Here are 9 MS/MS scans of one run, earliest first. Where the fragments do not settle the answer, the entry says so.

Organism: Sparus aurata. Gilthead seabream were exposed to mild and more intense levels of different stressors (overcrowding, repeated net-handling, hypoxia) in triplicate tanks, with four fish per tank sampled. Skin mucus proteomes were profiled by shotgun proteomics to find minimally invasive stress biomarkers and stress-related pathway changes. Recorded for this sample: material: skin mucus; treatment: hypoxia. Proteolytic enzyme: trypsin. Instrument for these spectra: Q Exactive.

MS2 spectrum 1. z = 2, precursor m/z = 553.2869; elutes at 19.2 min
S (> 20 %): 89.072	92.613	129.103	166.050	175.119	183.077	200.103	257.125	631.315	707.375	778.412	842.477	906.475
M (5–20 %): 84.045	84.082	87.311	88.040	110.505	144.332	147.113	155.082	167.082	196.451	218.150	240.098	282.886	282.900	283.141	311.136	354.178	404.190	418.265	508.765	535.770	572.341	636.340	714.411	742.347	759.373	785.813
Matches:
1. AQGAAAM[+15.9949]ATVAK [99%]
Matched intensity: 57%
Bonds covered: 8 of 11
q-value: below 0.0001
Precursor neutral mass: 1104.559 Da
Fragment ions: immonium Q-NH3 84.045, immonium K-NH3 84.082, y1-H2O 129.103, y1 147.113, b2-NH3 183.077, b2 200.103, y2 218.150, b3-NH3 240.098, b3 257.125, b4-NH3 311.136, y4 418.265, y11-H2O 2+ 508.765, y6-CH4SO 572.341, y6 636.340, y7 707.375, y8-CH4SO 714.411, y8 778.412, y10-CH4SO 842.477, y10 906.475

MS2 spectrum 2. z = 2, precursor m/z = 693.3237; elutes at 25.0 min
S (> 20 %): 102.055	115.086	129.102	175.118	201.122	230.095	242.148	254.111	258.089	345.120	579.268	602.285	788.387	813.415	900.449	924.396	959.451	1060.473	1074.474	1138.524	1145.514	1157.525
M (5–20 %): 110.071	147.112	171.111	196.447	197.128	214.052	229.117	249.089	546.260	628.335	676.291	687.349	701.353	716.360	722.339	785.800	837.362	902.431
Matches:
1. VEPC[+57.0215]SPAVNQER [90%]
Matched intensity: 39%
Bonds covered: 7 of 11
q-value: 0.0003
Precursor neutral mass: 1384.633 Da
Fragment ions: immonium E 102.055, y1 175.118, a2 201.122, b2 229.117, internal PC[+57.0215]S 345.120, y4 546.260, y10 2+ 579.268, y6 716.360, y7 813.415, y8 900.449, y9 1060.473, y10 1157.525

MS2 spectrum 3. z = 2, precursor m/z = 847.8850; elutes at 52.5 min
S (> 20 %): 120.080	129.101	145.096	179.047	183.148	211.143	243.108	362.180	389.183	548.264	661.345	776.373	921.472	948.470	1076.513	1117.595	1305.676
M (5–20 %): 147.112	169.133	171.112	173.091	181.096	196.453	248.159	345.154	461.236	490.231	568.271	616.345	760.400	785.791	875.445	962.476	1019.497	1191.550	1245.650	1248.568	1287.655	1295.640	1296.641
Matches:
1. LGSMDDSEGSNAQKQK [90%]
Matched intensity: 19%
Bonds covered: 4 of 15
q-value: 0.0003
Precursor neutral mass: 1693.755 Da
Fragment ions: y1-H2O 129.101, y1 147.112, b2 171.112, b4 389.183, y11 1191.550

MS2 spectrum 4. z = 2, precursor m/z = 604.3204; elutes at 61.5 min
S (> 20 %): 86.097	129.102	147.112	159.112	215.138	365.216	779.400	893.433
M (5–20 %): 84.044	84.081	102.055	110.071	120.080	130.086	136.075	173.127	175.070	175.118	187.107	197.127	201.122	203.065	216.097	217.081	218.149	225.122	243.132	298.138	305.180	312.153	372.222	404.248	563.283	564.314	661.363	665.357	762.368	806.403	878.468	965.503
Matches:
1. ELSVNTAQFAK [99%]
Matched intensity: 71%
Bonds covered: 8 of 10
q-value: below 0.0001
Precursor neutral mass: 1206.626 Da
Fragment ions: immonium E-H2O 84.044, immonium K-NH3 84.081, immonium L/I 86.097, a1 102.055, immonium F 120.080, y1-H2O 129.102, y1-NH3 130.086, y1 147.112, internal SV-CO 159.112, internal SV 187.107, y2-NH3 201.122, a2 215.138, internal NT 216.097, y2 218.149, b2-H2O 225.122, b2 243.132, b3-H2O 312.153, y3 365.216, y5 564.314, y6 665.357, y7-NH3 762.368, y7 779.400, y8 878.468, y9 965.503
Likely also present: DSLSC[+57.0215]EIVSAK (2+, m/z 604.79): b2 203.065, y3 305.180, y4 404.248, y7 806.403, y8 893.433

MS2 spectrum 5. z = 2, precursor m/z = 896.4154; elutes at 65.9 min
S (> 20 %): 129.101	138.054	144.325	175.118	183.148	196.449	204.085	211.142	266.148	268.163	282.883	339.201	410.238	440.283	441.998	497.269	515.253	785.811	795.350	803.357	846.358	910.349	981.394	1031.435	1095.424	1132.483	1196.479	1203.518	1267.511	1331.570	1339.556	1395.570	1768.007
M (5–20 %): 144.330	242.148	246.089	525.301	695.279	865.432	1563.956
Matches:
1. VSPLGAATNASEDQM[+15.9949]ER [99%]
Matched intensity: 60%
Bonds covered: 8 of 16
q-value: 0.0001
Precursor neutral mass: 1790.816 Da
Fragment ions: y1 175.118, internal LGA 242.148, b3-H2O 266.148, internal PLG 268.163, internal PLGA 339.201, internal PLGAA 410.238, y4-CH4SO 515.253, b6 525.301, y15 2+ 803.357, y7-CH4SO 846.358, b10-NH3 865.432, y7 910.349, y8 981.394, y9-CH4SO 1031.435, y9 1095.424, y10-CH4SO 1132.483, y10 1196.479, y11-CH4SO 1203.518, y11 1267.511, y13-CH4SO 1331.570, y13 1395.570

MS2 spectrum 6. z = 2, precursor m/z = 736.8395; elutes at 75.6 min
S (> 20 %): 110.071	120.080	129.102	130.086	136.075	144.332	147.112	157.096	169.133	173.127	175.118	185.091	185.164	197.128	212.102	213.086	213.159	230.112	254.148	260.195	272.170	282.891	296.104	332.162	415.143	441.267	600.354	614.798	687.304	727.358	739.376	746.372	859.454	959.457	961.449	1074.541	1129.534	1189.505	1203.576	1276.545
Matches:
1. VPSDDGYYQGMLK [99%]
Matched intensity: 43%
Bonds covered: 7 of 12
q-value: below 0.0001
Precursor neutral mass: 1471.664 Da
Fragment ions: y1-H2O 129.102, y1-NH3 130.086, immonium Y 136.075, y1 147.112, a2 169.133, b2 197.128, y2 260.195, internal PSDD 415.143, y12 2+ 687.304, y6 739.376, y8 959.457, y10 1189.505, y11 1276.545

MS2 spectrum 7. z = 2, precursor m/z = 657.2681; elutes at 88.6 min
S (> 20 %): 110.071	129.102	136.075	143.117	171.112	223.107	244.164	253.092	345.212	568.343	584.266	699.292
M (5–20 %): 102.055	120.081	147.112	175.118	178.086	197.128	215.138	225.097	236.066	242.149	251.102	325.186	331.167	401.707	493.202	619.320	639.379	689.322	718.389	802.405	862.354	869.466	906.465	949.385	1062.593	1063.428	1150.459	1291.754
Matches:
1. YSNSYDMFMR [99%]
Matched intensity: 37%
Bonds covered: 7 of 9
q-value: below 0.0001
Precursor neutral mass: 1312.522 Da
Fragment ions: immonium F 120.081, immonium Y 136.075, y1 175.118, a2 223.107, b2 251.102, y4 584.266, y5 699.292, y6 862.354, y7 949.385, y8 1063.428, y9 1150.459

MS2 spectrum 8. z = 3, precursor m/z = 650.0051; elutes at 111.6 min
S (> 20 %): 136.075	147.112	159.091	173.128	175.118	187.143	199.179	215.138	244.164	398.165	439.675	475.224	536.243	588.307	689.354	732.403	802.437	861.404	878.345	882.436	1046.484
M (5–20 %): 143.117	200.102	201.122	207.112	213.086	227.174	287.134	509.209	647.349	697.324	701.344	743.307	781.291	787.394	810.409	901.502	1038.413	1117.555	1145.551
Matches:
1. KEDTLNVSESLAAQFAPK [60%]
Precursor neutral mass: 1946.993 Da
Fragment ions: y1 147.112, y2 244.164, b6 701.344, y7 732.403

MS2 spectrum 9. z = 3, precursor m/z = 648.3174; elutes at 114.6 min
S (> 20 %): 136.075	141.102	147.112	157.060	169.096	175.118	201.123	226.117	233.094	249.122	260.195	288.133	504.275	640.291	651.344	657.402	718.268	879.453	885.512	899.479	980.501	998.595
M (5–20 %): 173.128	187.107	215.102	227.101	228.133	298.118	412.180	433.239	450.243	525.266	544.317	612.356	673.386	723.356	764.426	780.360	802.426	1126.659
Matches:
1. MEGADVDVNLPEANIDIK [90%]
Matched intensity: 34%
Bonds covered: 6 of 17
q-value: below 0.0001
Precursor neutral mass: 1941.930 Da
Fragment ions: y1 147.112, a2 233.094, y2 260.195, internal PEAN 412.180, y8 2+ 450.243, internal PEANI 525.266, internal PEANID 640.291, y6 673.386, b7 718.268, y7 802.426, y8 899.479